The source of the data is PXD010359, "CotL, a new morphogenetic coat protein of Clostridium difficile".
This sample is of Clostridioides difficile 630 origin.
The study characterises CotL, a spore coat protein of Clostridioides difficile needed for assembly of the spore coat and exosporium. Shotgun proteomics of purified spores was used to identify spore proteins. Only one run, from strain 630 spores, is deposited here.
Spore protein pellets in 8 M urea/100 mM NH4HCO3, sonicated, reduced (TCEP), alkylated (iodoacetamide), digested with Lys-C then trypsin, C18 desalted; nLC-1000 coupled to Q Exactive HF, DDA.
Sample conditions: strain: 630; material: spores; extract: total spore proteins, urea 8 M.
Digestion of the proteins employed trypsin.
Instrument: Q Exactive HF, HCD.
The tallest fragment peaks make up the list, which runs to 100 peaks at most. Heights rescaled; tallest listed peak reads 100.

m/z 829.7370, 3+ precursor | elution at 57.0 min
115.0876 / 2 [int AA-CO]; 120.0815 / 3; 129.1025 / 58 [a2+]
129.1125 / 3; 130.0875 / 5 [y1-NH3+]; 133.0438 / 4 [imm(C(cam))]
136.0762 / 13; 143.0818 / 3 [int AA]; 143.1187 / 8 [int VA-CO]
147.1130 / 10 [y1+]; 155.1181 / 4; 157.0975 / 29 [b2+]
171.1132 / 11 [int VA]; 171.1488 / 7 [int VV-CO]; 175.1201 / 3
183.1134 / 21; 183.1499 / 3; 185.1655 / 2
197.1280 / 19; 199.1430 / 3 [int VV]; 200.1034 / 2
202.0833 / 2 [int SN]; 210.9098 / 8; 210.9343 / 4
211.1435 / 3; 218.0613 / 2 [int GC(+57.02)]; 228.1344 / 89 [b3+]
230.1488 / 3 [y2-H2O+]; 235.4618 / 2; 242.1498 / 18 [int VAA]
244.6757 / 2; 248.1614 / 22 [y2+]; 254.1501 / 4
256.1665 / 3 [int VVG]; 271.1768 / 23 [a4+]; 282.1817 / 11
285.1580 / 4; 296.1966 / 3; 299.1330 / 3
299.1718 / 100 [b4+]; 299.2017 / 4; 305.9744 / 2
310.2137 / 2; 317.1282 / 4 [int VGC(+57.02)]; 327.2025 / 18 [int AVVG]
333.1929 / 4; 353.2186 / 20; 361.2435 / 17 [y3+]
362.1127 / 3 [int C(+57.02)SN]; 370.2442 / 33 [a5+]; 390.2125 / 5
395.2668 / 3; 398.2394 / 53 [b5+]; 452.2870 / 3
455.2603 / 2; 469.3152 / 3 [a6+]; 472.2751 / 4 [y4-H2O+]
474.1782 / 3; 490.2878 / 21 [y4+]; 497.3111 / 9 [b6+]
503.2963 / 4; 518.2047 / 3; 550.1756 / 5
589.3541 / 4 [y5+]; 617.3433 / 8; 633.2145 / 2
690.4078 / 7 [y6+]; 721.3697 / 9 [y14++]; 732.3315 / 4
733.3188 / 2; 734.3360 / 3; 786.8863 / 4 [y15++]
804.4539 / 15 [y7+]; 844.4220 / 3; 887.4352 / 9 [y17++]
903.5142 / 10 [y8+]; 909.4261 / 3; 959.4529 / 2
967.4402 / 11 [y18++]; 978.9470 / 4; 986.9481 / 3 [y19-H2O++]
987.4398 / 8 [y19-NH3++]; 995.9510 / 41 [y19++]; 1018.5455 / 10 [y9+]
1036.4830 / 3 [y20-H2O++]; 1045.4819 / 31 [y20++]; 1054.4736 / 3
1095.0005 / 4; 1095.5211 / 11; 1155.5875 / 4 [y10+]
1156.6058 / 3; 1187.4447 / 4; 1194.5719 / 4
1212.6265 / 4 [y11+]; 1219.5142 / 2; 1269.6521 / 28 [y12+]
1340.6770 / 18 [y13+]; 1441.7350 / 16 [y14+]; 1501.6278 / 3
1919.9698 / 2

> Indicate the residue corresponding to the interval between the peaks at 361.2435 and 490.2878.
The observed gap, 129.0443, agrees with the residue mass of glutamate (E), 129.0426.

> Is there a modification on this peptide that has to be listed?
Yes: carbamidomethylation on C8.

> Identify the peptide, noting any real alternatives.
GVAAVVGC(+57.02)SNMTAGGHDVNTVELTK
Est. probability: 0.99

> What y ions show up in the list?
y1, y2, y3, y4, y5, y6, y7, y8, y9, y10, y11, y12, y13, y14, y15, y17, y18, y19 and y20.